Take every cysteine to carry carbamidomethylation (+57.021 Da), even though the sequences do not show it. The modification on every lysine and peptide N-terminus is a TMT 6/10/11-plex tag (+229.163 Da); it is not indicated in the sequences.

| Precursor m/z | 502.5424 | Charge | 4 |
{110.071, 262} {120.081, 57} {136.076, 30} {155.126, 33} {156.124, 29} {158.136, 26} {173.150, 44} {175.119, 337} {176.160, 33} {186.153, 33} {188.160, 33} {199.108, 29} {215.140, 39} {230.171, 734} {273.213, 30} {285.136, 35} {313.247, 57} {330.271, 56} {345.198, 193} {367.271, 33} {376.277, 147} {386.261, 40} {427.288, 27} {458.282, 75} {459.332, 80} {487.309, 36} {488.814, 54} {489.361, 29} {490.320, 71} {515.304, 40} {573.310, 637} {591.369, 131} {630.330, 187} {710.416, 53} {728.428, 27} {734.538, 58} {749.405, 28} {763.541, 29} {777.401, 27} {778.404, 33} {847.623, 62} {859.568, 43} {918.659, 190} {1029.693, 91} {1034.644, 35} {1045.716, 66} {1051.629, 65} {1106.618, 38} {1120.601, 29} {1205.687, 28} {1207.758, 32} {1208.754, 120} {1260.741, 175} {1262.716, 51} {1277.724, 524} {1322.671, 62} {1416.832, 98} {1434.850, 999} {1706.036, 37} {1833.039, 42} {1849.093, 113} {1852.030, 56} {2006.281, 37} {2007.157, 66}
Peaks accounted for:
imm. F 120.081
y1 175.119
intact tag 230.171
b1 345.198
b2 458.282
b3 573.310
y6 1208.754
y8-H2O 1416.832
y8 1434.850
b10 1833.039
p 2007.157
Sequence: DIDPEGKKFDR 98%
Monoisotopic mass: 2006.1405 Da
From protein: DNA-directed RNA polymerases I, II, and III subunit RPABC3 (POLR2H, P52434)
Protein positions: 14-24
Organism: Homo sapiens
Stretches of unproven order: P4-E5, G6-D10

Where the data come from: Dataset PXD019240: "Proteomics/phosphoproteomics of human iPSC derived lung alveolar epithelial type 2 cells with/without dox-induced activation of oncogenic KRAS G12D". The sample was sourced from Homo sapiens. Recorded for this sample: strain: iPSC line with NKX2-1 GFP and SFTPC tdTomato reporters; material: iPSC-derived alveolar epithelial type 2 cells; genotype: doxycycline-inducible KRAS G12D in AAVS1; extract: whole proteome; tmt mix: doxycycline vs vehicle. Proteolysis was carried out with trypsin. Mass spectrometer: Q Exactive HF-X. Multiply charged fragments may be listed at their singly charged m/z, since the data were charge-deconvoluted.